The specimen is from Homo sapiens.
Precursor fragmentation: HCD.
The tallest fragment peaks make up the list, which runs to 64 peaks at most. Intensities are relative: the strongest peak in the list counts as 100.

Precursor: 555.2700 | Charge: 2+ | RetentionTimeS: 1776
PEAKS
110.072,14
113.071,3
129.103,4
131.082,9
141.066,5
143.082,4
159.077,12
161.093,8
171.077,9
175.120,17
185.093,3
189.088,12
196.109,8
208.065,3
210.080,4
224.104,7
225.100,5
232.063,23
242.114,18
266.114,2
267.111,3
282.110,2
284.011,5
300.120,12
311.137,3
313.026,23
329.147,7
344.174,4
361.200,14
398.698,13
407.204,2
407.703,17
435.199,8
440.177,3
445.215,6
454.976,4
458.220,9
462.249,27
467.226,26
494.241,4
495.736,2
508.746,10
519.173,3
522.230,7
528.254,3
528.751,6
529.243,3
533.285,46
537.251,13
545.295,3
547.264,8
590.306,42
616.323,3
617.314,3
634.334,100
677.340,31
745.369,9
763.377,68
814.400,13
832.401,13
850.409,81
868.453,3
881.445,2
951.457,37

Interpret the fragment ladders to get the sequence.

The precursor's neutral mass is 1108.525 Da, given m/z 555.2700 and charge 2+.

y ions read from the C-terminal end; the starting point is water plus a proton (19.018):
y1 175.120: +156.102 = R
y2 361.200: +186.080 = W
y3 462.249: +101.049 = T
y4 533.285: +71.036 = A
y5 634.334: +101.049 = T
y6 763.377: +129.043 = E
y7 850.409: +87.032 = S
y8 951.457: +101.048 = T
Subtract the last y ion from the whole peptide (MH+): 158.08 = possibly A + S, or G + T

That gives <158.08>TSETATWR; these steps do not settle the rest.

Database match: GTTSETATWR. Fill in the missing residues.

GT weighs 158.069, for the gap of 158.08.
Peptide mass: 1108.515 Da (calculated).

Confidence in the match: near certain
Annotation:
y5 634.334
y7 850.409
y6 763.377
y4 533.285
y8 951.457
y3 462.249
y8-H2O^2 467.226
b3-H2O 242.114
y1 175.120
y2 361.200
y7-H2O 832.401
TS internal 189.088
b2 159.077
a2 131.082
TS-H2O internal 171.077
y6-H2O 745.369
TS-CO internal 161.093
b4-H2O 329.147
b2-H2O 141.066
y2-NH3 344.174
y5-H2O 616.323